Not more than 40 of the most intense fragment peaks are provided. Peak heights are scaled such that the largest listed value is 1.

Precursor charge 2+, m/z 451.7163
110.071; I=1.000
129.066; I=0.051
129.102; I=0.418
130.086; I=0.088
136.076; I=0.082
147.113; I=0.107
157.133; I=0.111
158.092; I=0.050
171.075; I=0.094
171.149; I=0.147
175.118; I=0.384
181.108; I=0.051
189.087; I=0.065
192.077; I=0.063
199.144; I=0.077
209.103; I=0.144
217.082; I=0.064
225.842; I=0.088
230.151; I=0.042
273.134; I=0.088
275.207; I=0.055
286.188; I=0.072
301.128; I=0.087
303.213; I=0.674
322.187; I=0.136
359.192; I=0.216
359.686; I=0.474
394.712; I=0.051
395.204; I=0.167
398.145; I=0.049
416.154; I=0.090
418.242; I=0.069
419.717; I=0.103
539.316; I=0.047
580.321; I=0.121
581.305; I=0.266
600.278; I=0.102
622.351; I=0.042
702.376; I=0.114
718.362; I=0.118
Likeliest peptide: TDM[Oxidation]YTKK (90%)
Modifications: oxidation on M3; Explained intensity: 16%; Bonds covered: 4 of 6; Source protein: SWI/SNF complex subunit SMARCC2 (SMARCC2, Q8TAQ2); Residues: 579-585; Organism: Homo sapiens; Observed mass: 901.418 Da
Fragment annotation: {"y1": 147.113, "y2": 275.207, "y4": 539.316, "b2": 217.082, "y1-18": 129.102, "y1-17": 130.086, "a2": 189.087, "parent-64(2+)": 419.717, "Imm-Y": 136.076}

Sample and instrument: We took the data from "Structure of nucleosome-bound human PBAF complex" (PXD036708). Sample organism: Homo sapiens. The sample: strain: Expi293F; material: purified recombinant PBAF complex bound to acetylated nucleosome; treatment: DSS cross-linking with ADP-BeF3. Cleaved with trypsin. Spectra were acquired by HCD fragmentation; the instrument was Q Exactive.